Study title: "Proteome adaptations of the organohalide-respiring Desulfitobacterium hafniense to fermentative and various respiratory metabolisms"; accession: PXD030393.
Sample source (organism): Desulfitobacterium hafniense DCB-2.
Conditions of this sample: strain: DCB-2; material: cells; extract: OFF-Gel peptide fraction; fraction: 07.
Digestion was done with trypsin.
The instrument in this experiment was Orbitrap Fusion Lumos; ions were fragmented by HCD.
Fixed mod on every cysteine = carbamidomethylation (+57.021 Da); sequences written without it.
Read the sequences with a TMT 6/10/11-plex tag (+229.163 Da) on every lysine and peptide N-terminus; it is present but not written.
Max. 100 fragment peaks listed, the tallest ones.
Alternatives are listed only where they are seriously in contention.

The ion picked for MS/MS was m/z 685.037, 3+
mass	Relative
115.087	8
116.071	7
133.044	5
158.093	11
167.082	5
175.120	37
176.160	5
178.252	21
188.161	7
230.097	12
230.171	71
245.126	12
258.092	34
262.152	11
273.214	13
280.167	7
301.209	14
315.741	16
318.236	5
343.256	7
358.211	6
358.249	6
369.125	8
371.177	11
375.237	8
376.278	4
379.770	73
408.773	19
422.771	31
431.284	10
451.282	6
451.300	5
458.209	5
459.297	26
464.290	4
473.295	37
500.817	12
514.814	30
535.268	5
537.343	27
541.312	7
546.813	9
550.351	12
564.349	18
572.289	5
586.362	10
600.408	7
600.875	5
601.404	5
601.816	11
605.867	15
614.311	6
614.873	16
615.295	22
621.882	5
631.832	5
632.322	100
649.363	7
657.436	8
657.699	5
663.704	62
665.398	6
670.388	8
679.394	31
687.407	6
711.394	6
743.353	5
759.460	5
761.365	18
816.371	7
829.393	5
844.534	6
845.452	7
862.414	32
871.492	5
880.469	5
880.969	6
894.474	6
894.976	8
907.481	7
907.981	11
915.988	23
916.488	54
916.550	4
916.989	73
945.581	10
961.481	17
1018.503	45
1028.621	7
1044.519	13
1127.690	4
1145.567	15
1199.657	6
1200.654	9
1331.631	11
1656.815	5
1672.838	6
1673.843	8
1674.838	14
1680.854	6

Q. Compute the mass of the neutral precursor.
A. A neutral mass of 2052.089 Da follows from (m/z − 1.00728) × 3.

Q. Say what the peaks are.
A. {"y1": 175.12, "y2": 262.15, "y3": 375.24, "y4": 535.27, "y5": 632.32, "y6": 761.37, "y7": 862.41, "y8": 961.48, "b1": 301.21, "b3++": 358.25, "b4": 844.53, "b4++": 422.77, "b5": 945.58, "b5++": 473.30, "b6++": 546.81, "b9++": 711.39, "y1-NH3": 158.09, "y2-NH3": 245.13, "y3-NH3": 358.21, "y5-H2O": 614.31, "y5-NH3": 615.30, "y6-H2O": 743.35, "y9-CH4SO": 1044.52, "y10-CH4SO": 1145.57, "y12-CH4SO": 1331.63, "b5-H2O++": 464.29, "b6-CH4SO": 1028.62, "b7-CH4SO": 1127.69, "a1": 273.21, "prec-CH4SO+++": 663.70, "internal-PCL": 371.18, "internal-PCLS": 458.21, "C(cam) immonium": 133.04, "intact tag": 230.17}

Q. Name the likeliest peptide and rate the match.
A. AKGETM(+15.99)VTEPCLSR
How sure: 0.99
Also possible: nothing close

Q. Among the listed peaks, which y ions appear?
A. y1, y2, y3, y4, y5, y6, y7 and y8.

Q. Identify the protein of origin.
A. 3-phosphoshikimate 1-carboxyvinyltransferase (aroA, B8G2R0), residues 187 to 200.

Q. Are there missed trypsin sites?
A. 1 left uncut: after K2.